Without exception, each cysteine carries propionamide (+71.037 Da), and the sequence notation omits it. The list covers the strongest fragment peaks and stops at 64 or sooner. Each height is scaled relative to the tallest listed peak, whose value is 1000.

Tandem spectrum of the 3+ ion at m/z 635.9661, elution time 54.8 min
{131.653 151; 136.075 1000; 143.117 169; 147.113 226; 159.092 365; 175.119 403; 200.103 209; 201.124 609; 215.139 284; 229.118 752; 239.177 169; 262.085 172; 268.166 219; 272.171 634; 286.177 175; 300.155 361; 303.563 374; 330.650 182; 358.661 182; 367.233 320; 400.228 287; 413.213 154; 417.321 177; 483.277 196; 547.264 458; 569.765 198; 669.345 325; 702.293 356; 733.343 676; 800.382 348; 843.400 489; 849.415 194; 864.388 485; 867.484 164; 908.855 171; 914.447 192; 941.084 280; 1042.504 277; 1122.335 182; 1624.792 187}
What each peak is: 175.12 is y1 +R | 272.17 is y2 +P | 400.23 is y3 +Q | 547.26 is y4 +M(ox) | 733.34 is y5 +W | 864.39 is y6 +M | 843.40 is b9 | 1042.50 is b11 +AQ | 669.35 is y5-64 | 358.66 is y5-17(2+) | 800.38 is y6-64 | 159.09 is Imm-W
Likeliest peptide: KAPSVMN(deam)GGAQMWM(ox)QPR
Match confidence: 75%
Lower-ranked matches: none found
Precursor neutral mass: 1904.876 Da

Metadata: Sample organism: Bos taurus. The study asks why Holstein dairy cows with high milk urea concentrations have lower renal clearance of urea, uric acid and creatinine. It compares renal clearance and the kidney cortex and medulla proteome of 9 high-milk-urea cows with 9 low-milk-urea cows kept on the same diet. The protease used was trypsin. The data come from Q Exactive HF.